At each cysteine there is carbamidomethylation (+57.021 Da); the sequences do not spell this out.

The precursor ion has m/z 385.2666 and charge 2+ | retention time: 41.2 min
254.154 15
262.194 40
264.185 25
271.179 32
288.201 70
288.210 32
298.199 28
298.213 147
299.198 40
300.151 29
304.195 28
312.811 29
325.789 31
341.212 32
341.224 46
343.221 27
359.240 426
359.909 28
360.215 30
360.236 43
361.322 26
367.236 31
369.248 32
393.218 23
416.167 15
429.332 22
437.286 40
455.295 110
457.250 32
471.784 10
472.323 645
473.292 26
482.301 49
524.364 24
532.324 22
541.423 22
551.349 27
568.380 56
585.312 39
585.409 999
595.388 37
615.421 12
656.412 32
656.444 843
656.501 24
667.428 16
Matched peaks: y2 at 288.201, y3 at 359.240, y4 at 472.323, y5 at 585.409, y6 at 656.444, b3 at 298.213, y2-NH3 at 271.179, y4-NH3 at 455.295, y5-NH3 at 568.380, ALLA internal at 369.248
Interpretation: LALLALR
Est. probability: 99%
PTMs: none | Explained intensity: 76% | Observed mass: 768.519 Da | Order taken from the database: L6-R7

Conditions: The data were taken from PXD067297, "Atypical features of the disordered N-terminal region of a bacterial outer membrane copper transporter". The sample was obtained from Caulobacter vibrioides NA1000. Experimental condition: strain: NA1000; medium: PYE. Proteins were digested with trypsin. Instrument: timsTOF Pro.